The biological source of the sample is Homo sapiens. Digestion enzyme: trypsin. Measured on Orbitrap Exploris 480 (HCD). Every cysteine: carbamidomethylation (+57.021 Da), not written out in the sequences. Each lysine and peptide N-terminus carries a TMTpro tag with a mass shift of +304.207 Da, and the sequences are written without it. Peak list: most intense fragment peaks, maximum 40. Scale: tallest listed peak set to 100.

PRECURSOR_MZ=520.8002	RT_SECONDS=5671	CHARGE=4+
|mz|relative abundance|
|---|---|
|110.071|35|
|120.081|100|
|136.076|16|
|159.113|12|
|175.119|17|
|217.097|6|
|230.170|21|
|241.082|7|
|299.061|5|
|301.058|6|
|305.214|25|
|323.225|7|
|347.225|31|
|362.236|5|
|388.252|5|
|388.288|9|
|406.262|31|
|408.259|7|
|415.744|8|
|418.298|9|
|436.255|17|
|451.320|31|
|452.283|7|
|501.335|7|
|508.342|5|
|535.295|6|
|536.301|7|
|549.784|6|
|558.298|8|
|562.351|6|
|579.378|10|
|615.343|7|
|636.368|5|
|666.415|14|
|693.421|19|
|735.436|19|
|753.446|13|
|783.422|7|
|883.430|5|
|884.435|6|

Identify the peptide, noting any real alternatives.
TLFSVINNGHNQK, very high

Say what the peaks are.
Imm-H = 110.071, Imm-F = 120.081, intact tag = 305.214, b1 = 406.262, y4(2+) = 415.744, y1 = 451.320, b2-H2O = 501.335, y7-NH3(2+) = 549.784, y7(2+) = 558.298, y2-NH3 = 562.351, y2 = 579.378, b3 = 666.415, y3 = 693.421, b4-H2O = 735.436, b4 = 753.446

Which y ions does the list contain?
y1, y2, y3, y4 and y7.